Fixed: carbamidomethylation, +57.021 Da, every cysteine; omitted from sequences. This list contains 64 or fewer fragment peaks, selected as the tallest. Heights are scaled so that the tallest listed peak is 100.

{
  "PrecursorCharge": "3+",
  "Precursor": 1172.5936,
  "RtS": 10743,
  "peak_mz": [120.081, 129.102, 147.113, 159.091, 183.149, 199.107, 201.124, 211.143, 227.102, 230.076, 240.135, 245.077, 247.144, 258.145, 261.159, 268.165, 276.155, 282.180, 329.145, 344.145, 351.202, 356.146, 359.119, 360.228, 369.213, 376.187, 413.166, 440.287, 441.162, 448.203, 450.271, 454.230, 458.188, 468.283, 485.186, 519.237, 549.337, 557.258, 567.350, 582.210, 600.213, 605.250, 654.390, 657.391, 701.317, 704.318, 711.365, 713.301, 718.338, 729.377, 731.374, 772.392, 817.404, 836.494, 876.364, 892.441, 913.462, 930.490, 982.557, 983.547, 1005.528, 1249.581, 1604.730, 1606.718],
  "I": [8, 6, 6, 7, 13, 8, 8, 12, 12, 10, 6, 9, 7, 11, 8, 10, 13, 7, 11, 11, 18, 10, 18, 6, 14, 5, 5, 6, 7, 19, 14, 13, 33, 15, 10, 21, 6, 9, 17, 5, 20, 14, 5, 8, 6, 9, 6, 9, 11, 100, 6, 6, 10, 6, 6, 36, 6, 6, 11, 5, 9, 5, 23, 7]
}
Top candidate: VNDEVFILPLGTVVSSLQPEEEDIYPLAGDEK (fairly high, 90%)
Modified residues: none; Chemical formula: C158H247N35O55; Explained intensity: 79%; Bond coverage: 15 of 31; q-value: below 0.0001; Protein: Chemotaxis protein CheA (cheA, B4EYQ3); Residues: 597-628; Species: Proteus mirabilis
Peak assignments: 120.081: F immonium, 129.102: y1-H2O+, 147.113: y1+, 183.149: internal-LP-CO, 199.107: internal-PE-CO, 201.124: internal-TV, 211.143: internal-LP, 227.102: internal-PE, 230.076: internal-ND, 245.077: internal-DE, 247.144: internal-VF, 258.145: y2-H2O+, 261.159: internal-FI, 268.165: internal-PLG, 276.155: y2+, 282.180: internal-PLA, 329.145: b3+, 344.145: internal-DEV, 356.146: internal-PEE, 359.119: internal-NDE, 360.228: internal-VFI, 369.213: internal-PLGT, 376.187: internal-EVF, 441.162: b4-NH3+, 448.203: y4+, 454.230: internal-PLAGD, 458.188: b4+, 468.283: internal-PLGTV, 485.186: internal-PEEE, 519.237: y5+, 557.258: b5+, 567.350: internal-PLGTVV, 600.213: internal-PEEED, 704.318: b6+, 711.365: y7-H2O+, 713.301: internal-PEEEDI, 729.377: y7+, 817.404: b7+, 892.441: y8+, 913.462: b8-NH3+, 930.490: b8+, 1005.528: y9+, 1249.581: y11+, 1604.730: y14+

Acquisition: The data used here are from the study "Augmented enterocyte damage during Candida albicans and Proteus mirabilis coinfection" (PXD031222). Species in the dataset: Candida albicans and Proteus mirabilis HI4320. Enzyme used for proteolysis: trypsin. Acquisition was done on Q Exactive HF.